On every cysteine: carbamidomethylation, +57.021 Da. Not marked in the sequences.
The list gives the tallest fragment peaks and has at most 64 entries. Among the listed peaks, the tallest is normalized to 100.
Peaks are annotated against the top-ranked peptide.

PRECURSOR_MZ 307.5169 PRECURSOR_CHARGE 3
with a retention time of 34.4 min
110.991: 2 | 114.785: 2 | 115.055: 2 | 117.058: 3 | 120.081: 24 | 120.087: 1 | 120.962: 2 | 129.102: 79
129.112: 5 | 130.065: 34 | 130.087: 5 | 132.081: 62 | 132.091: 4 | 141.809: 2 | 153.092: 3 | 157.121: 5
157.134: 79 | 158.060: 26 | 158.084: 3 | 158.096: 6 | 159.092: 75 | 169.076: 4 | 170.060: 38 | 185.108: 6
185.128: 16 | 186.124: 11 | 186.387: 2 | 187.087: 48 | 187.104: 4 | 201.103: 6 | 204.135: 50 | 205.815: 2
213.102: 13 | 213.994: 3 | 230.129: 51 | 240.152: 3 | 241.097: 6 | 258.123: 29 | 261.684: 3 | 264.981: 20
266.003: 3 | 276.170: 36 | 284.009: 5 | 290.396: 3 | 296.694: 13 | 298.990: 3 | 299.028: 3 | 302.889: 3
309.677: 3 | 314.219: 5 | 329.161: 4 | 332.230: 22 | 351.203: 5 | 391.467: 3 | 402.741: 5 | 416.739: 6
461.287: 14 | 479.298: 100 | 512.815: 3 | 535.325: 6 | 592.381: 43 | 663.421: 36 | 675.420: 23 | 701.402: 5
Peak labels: 204.135: y2; 332.230: y3; 479.298: y4; 240.152: y4^2+; 592.381: y5; 296.694: y5^2+; 663.421: y6; 258.123: b2; 329.161: b3; 129.102: y1-H2O; 130.087: y1-NH3; 186.124: y2-H2O; 314.219: y3-H2O; 461.287: y4-H2O; 416.739: y7-NH3^2+; 230.129: a2; 157.134: internal AI-CO; 185.128: internal AI; 276.170: internal FK; 120.081: immonium F; 159.092: immonium W
Best candidate: AWAIFKGK [80%]; or AWALFKGK [15%]
The I/L forms fit the peaks equally well.
Measured neutral mass: 919.529 Da

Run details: Material from Homo sapiens was analysed. For digestion, trypsin was used. The technique used to fragment the peptides was HCD.